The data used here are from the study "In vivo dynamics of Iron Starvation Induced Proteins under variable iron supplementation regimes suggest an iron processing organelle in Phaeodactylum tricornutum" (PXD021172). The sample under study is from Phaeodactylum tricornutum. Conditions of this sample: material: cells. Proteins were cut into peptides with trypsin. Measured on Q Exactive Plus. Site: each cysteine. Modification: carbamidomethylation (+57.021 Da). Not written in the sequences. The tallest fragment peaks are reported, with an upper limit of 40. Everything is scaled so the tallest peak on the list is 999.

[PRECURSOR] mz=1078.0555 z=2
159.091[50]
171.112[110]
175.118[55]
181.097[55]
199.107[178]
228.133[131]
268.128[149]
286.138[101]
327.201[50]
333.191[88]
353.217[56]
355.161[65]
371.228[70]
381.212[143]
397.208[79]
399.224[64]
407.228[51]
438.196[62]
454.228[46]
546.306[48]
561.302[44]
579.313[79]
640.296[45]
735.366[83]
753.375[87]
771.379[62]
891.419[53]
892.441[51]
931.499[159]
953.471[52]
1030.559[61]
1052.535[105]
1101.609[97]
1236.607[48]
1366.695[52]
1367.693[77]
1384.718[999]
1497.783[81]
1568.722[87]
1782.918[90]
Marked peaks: 333.191: y2 +WK, 546.306: y4 +NV, 931.499: y8, 1030.559: y9 +V, 1101.609: y10 +A, 1384.718: y13 +PAD, 1497.783: y14 +I, 1782.918: y17 +PTS, 771.379: b8, 1366.695: y13-H2O, 1367.693: y13-NH3, 355.161: b4-H2O, 640.296: b7-H2O, 753.375: b8-H2O, 171.112: int. AV, 181.097: int. PT-H2O, 199.107: int. PT, 228.133: int. NL, 268.128: int. SPT-H2O, 286.138: int. SPT, 327.201: int. LNV, 397.208: int. PTPT, 399.224: int. PTSI, 454.228: int. PADAV, 159.091: imm(W)
Assignment: SSPTPTSIPADAVGTNLNVWK (prob. 90%)
Modifications: none
Chemical formula: C95H151N25O32
Monoisotopic mass: 2154.0957 Da
Error: +0.3 ppm
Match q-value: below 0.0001
Protein match: SAP domain-containing protein (PHATRDRAFT_43037, B7FQE7)
Protein positions: 117-137
Protein's organism: Phaeodactylum tricornutum
Measured neutral mass: 2154.096 Da
Residues whose order the peaks leave open: S1-T4, P5-S7, P9-D11, G14-L17, N18-V19, W20-K21